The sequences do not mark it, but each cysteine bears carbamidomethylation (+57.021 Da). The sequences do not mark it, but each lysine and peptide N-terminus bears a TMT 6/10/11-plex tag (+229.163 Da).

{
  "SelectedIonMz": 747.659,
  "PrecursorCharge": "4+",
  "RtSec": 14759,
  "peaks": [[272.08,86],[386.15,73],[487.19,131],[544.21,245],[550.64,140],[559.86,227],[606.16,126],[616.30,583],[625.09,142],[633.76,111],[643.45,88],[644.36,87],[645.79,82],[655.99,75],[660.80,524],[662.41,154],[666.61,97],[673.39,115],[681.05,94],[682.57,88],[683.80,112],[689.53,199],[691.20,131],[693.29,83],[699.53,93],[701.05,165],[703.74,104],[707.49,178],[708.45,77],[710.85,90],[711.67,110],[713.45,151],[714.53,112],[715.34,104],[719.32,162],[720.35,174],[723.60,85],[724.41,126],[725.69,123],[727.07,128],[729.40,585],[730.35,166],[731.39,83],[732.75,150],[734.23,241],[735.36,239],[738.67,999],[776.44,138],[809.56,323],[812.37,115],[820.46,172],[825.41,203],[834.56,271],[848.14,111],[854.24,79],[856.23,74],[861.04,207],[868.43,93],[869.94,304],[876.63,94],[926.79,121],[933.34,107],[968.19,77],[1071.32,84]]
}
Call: SNYLLNTTIAGVEEADVVLLVGTNPR
Est. probability: 0.90
Modifications: only the fixed ones; Chemical formula: C129[13C]4H220N33[15N]O43; Monoisotopic mass: 2986.6178 Da; Matched intensity: 17%; Backbone bonds with an ion: 10 of 25; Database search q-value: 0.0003; Species: Rattus norvegicus; Order taken from the database: S1-L4, N6-T8, G11-L20, P25-R26
Fragment ions:
y2	272.08
y3	386.15
y4	487.19
y5	544.21
y6	643.45
b4	707.49
b4 13C	708.45
b5	820.46
y16²⁺	834.56
y17²⁺	869.94
y18²⁺	926.79
y19-H2O²⁺	968.19

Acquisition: Sample source (organism): Rattus norvegicus. Sample conditions: strain: Han Wistar (RjHan:WI); time: 12 weeks on diet; diet: CDAA and CSAA animals mixed in one TMT plex. Proteolysis was carried out with trypsin. Instrument used: Orbitrap Fusion Lumos. Fragmentation used: CID. Low-resolution MS/MS; allow 0.5 m/z on fragment masses.